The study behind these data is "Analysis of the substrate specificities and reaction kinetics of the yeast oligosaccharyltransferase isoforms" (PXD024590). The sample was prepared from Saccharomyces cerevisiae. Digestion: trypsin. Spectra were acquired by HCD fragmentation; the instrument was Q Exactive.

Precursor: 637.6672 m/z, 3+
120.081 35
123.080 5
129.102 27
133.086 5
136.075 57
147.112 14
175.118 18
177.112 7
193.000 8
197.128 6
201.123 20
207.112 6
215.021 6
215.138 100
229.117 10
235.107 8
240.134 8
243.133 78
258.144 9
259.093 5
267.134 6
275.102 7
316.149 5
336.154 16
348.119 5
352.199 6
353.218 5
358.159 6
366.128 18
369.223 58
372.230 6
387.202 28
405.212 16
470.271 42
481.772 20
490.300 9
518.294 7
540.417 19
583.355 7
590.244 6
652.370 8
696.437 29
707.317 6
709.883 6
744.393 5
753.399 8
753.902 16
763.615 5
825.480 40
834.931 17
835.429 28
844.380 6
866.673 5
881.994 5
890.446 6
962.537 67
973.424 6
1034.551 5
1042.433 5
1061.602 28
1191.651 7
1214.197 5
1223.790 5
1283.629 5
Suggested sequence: LEYSDLEVHELITPPR - 0.99
Modified residues: none; Formula: C86H135N21O28; Theoretical neutral mass: 1909.9785 Da; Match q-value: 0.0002; Neutral mass: 1909.980 Da; Order not fixed by the main ion series: L1-E2, L6-E7
Peak annotations: 175.118 y1, 369.223 y3, 470.271 y4, 583.355 y5, 696.437 y6, 825.480 y7, 962.537 y8, 481.772 y8++, 1061.602 y9, 652.370 y11++, 709.883 y12++, 753.399 y13++, 834.931 y14++, 243.133 b2, 352.199 y3-NH3, 744.393 y13-H2O++, 890.446 y15-H2O++, 590.244 b5-H2O, 215.138 a2, 201.123 internal-DL-CO, 229.117 internal-DL, 316.149 internal-SDL, 348.119 internal-YSD-H2O, 358.159 internal-DLE, 366.128 internal-YSD, 136.075 imm Y, 835.429 y14++ isotope